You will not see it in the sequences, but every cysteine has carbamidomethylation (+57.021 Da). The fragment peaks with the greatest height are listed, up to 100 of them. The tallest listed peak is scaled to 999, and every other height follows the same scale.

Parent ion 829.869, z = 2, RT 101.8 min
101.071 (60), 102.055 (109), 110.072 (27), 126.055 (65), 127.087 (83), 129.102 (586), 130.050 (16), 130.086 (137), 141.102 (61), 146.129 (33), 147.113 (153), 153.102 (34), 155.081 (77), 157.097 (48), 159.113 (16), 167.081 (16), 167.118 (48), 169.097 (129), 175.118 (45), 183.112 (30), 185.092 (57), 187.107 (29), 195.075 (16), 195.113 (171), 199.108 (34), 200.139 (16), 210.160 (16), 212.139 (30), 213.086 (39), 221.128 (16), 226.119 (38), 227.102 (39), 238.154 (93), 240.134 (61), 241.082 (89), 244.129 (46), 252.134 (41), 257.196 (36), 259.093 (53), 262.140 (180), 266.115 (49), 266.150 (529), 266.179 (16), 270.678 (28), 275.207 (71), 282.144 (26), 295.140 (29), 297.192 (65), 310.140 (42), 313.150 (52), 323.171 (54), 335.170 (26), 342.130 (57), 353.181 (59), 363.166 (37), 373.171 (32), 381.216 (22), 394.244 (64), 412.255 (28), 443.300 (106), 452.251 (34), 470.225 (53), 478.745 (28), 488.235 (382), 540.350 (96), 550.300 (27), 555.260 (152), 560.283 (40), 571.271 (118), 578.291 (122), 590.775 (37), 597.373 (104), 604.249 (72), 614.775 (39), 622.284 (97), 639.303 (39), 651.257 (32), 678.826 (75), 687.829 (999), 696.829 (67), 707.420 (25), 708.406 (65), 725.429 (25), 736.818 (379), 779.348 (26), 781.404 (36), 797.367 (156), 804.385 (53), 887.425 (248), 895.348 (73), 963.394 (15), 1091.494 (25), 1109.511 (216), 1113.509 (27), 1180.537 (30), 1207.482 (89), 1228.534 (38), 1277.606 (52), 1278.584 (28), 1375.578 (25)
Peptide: VSPPAPGSAPET[Phospho]PEDK
How sure: secure
Modifications: phosphorylation on T12
Chemical formula: C68H108N17O29P
Explained intensity: 67%
Protein match: Unconventional myosin-IXb (MYO9B, Q13459)
Organism: Homo sapiens
Fragment assignments: 102.055 -> Imm-E | 127.087 -> int(PG-CO) | 129.102 -> y1-H2O | 130.086 -> y1-NH3 | 147.113 -> y1 | 155.081 -> int(PG) | 157.097 -> int(SP-CO) | 159.113 -> a2 | 167.081 -> int(SP-H2O) | 167.118 -> int(PP-CO) | 169.097 -> b2-H2O | 185.092 -> int(SP) | 187.107 -> b2 | 195.113 -> int(PP) | 199.108 -> int(PE-CO) | 226.119 -> int(APG) | 227.102 -> int(PE) | 244.129 -> y2-H2O | 262.140 -> y2 | 266.150 -> b3-H2O | 282.144 -> int(SPP) | 313.150 -> int(APGS) | 323.171 -> int(PAPG) | 342.130 -> int(PED) | 353.181 -> int(SPPA) | 373.171 -> y3-H2O | 381.216 -> b4 | 452.251 -> b5 | 470.225 -> y4-H2O | 488.235 -> y4 | 555.260 -> y11-H3PO4++ | 571.271 -> y5-H3PO4 | 590.775 -> y12-H3PO4++ | 604.249 -> y11++ | 639.303 -> y13-H3PO4++ | 687.829 -> y14-H3PO4++ | 736.818 -> y14++ | 797.367 -> y7-H3PO4 | 895.348 -> y7 | 1109.511 -> y11-H3PO4 | 1207.482 -> y11 | 1277.606 -> y13-H3PO4 | 1375.578 -> y13

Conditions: organism=Homo sapiens. The proteins were cleaved with trypsin. Spectra were acquired by HCD fragmentation; the instrument was Q Exactive Plus.